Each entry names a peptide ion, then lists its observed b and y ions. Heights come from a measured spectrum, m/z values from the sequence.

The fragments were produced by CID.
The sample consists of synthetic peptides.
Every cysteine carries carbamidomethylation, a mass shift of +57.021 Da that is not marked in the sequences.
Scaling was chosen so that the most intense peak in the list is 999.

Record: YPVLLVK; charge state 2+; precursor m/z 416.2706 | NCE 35
147.113 : 90 y1
246.181 : 30 y2
261.123 : 140 b2
286.213 : 10 y5++
334.739 : 999 y6++
359.265 : 60 y3
360.192 : 50 b3
472.349 : 120 y4
473.276 : 50 b4
571.418 : 500 y5
586.360 : 60 b5
668.471 : 529 y6
685.428 : 60 b6

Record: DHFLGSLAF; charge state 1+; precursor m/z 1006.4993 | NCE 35
400.162 : 130 b3
513.246 : 100 b4
570.267 : 100 b5
607.345 : 50 y6
657.299 : 130 b6
754.413 : 80 y7
770.383 : 370 b7
841.420 : 999 b8
891.472 : 60 y8

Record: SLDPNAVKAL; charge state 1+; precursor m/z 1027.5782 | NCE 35
331.234 : 50 y3
430.302 : 40 y4
501.340 : 20 y5
598.283 : 100 b6
697.352 : 440 b7
712.435 : 999 y7
825.446 : 40 b8
827.462 : 50 y8
896.484 : 390 b9

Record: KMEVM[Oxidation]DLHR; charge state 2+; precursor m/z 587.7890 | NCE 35
175.119 : 185 y1
260.143 : 74 b2
312.178 : 74 y2
389.185 : 148 b3
393.700 : 74 y6++
425.262 : 666 y3
458.221 : 222 y7++
488.254 : 111 b4
500.733 : 148 b8++
523.742 : 999 y8++
540.289 : 222 y4
687.324 : 296 y5
750.316 : 444 b6
786.393 : 407 y6
863.400 : 74 b7
915.435 : 592 y7
1000.459 : 407 b8
1046.476 : 444 y8

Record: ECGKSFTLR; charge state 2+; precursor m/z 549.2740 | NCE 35
175.119 : 90 y1
238.102 : 20 b4++
288.203 : 70 y2
290.081 : 100 b2
347.102 : 20 b3
376.227 : 50 y6++
389.251 : 160 y3
404.737 : 140 y7++
475.197 : 50 b4
484.753 : 739 y8++
536.319 : 200 y4
562.229 : 20 b5
623.351 : 999 y5
709.297 : 20 b6
751.446 : 90 y6
808.468 : 490 y7
810.345 : 20 b7
923.429 : 40 b8

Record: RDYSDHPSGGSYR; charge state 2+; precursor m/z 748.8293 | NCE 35
272.135 : 20 b2
522.231 : 10 b4
539.257 : 20 y5
626.289 : 20 y6
637.258 : 939 b5
670.779 : 10 y12++
723.342 : 70 y7
774.317 : 60 b6
860.401 : 999 y8
1225.523 : 50 y11
1322.540 : 20 b12
1340.550 : 20 y12

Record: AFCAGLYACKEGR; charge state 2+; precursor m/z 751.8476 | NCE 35
232.140 : 90 y2
360.677 : 40 y6++
361.183 : 80 y3
379.143 : 100 b3
442.208 : 40 y7++
450.181 : 40 b4
489.278 : 120 y4
498.750 : 20 y8++
507.202 : 80 b5
527.261 : 80 y9++
562.779 : 110 y10++
571.760 : 40 b10++
620.286 : 250 b6
636.281 : 70 b11++
642.795 : 999 y11++
649.309 : 350 y5
664.792 : 10 b12++
716.329 : 310 y12++
720.346 : 719 y6
783.349 : 70 b7
854.387 : 50 b8
883.409 : 849 y7
996.493 : 170 y8
1014.417 : 30 b9
1053.515 : 639 y9
1124.552 : 370 y10
1142.512 : 30 b10
1271.555 : 120 b11
1284.582 : 90 y11
1328.576 : 50 b12

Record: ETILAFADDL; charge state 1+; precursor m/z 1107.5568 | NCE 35
344.182 : 20 b3
362.156 : 10 y3
433.193 : 30 y4
457.266 : 30 b4
528.303 : 240 b5
580.261 : 350 y5
651.298 : 290 y6
675.371 : 320 b6
746.408 : 400 b7
764.383 : 310 y7
861.435 : 410 b8
877.467 : 110 y8
976.462 : 999 b9

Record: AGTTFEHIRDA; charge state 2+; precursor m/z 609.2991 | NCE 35
205.082 : 10 y2
306.167 : 20 y5++
331.161 : 30 b4
361.183 : 490 y3
370.688 : 70 y6++
444.222 : 100 y7++
474.267 : 460 y4
478.230 : 110 b5
494.746 : 270 y8++
507.262 : 480 b9++
545.270 : 370 y9++
564.775 : 999 b10++
573.781 : 539 y10++
740.369 : 569 y6
744.331 : 250 b7
857.415 : 300 b8
887.437 : 490 y7
988.485 : 130 y8
1013.516 : 20 b9